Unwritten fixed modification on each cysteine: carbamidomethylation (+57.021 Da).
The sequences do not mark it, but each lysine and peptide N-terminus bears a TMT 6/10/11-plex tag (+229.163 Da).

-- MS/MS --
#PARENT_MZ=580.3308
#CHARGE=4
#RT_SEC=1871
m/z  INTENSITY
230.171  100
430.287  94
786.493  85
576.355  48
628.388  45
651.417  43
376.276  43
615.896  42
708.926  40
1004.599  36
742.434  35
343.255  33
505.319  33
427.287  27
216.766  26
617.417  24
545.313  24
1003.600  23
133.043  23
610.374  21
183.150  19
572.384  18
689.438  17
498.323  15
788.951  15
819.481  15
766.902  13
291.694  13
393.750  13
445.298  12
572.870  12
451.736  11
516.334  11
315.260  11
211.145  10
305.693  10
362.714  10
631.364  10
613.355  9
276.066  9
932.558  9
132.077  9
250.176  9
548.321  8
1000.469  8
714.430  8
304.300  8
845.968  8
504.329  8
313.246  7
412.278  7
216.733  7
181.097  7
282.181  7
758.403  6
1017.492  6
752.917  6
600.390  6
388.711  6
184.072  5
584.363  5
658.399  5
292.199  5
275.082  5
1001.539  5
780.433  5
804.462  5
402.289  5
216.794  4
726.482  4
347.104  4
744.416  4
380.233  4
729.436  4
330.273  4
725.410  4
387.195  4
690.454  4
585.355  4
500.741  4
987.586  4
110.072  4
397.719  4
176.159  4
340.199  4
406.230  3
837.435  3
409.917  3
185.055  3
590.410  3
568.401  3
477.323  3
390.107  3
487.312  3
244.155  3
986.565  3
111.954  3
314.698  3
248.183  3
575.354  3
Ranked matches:
1. LSPTNCDASKPLAEK: 0.99
PTMs: only the fixed ones; Elemental formula: C92[13C]12H175N22[15N]3O31S; Calculated monoisotopic mass: 2317.2920 Da; Error: +0.9 ppm; Precursor neutral mass: 2317.294 Da; Termini: one end was not made by the enzyme; Stretches of unproven order: P3-T4
Annotation:
  376.276 y1
  505.319 y2
  576.355 y3
  689.438 y4
  786.493 y5
  393.750 y5^2+
  572.384 y6^2+
  615.896 y7^2+
  651.417 y8^2+
  708.926 y9^2+
  788.951 y10^2+
  845.968 y11^2+
  343.255 b1
  430.287 b2
  628.388 b4
  742.434 b5
  1017.492 b7
  766.902 b10^2+
  487.312 y2-18
  244.155 y2-18^2+
  780.433 y10-17^2+
  412.278 b2-18
  610.374 b4-18
  725.410 b5-17
  1000.469 b7-17
  758.403 b10-17^2+
  315.260 a1
  402.289 a2
  600.390 a4
  183.150 int. PL-28
  211.145 int. PL
  275.082 int. NC
  276.066 int. CD
  282.181 int. PLA
  347.104 int. CDA
  390.107 int. NCD
  427.287 int. SK-18
  445.298 int. SK
  498.323 int. ASK-18
  516.334 int. ASK
  568.401 int. KPL
  631.364 int. DASK
  133.043 imm C(cam)
  230.171 intact tag

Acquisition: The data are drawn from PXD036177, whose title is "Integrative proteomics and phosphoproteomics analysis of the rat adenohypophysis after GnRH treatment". Sample species: Rattus norvegicus. Experimental condition: material: adenohypophysis; multiplexed conditions: negative control and GnRH (gonadorelin) treated. Digest: trypsin. Fragmentation by HCD; spectra measured on Q Exactive HF.